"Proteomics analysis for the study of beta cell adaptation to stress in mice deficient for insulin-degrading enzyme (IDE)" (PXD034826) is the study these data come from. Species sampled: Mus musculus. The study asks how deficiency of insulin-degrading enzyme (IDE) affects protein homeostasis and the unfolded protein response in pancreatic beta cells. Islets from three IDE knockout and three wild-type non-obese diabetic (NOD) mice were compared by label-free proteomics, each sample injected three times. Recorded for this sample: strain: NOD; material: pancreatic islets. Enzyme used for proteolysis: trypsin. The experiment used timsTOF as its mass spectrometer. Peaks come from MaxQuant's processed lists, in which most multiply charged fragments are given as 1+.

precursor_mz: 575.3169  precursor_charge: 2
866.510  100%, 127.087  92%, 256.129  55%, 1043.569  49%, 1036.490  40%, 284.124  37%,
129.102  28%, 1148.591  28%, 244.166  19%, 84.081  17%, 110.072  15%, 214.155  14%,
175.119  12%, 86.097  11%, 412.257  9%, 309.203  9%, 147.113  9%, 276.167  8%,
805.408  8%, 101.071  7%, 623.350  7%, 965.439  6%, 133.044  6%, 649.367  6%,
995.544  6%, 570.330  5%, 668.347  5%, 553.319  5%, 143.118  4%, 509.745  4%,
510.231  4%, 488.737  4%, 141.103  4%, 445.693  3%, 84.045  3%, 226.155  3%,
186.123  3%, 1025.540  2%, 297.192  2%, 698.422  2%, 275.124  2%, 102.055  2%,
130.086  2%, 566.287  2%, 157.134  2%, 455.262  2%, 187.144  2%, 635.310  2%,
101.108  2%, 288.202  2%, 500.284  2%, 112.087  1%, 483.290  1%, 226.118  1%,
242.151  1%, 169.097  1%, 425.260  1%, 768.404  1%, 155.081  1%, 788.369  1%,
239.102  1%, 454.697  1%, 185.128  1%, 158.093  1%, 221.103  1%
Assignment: [+57.0215]-PEPAKSAPAPK
How sure: good
PTMs: carbamidomethylation on the N-terminus
Monoisotopic mass: 1148.6190 Da
Precursor error: +0.2 ppm
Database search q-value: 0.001
Peak assignments: 84.05 -> imm. E-H2O | 84.08 -> imm. K-NH3 | 101.11 -> imm. K | 102.06 -> imm. E | 127.09 -> a1 | 129.10 -> y1-H2O | 130.09 -> y1-NH3 | 141.10 -> internal-PA-CO | 147.11 -> y1 | 155.08 -> b1 | 169.10 -> internal-PA | 226.16 -> y2-H2O | 242.15 -> y5 2+ | 244.17 -> y2 | 256.13 -> a2 | 284.12 -> b2 | 297.19 -> y3-H2O | 412.26 -> y4 | 455.26 -> internal-PAKSA | 483.29 -> y5 | 570.33 -> y6 | 698.42 -> y7 | 866.51 -> y9 | 995.54 -> y10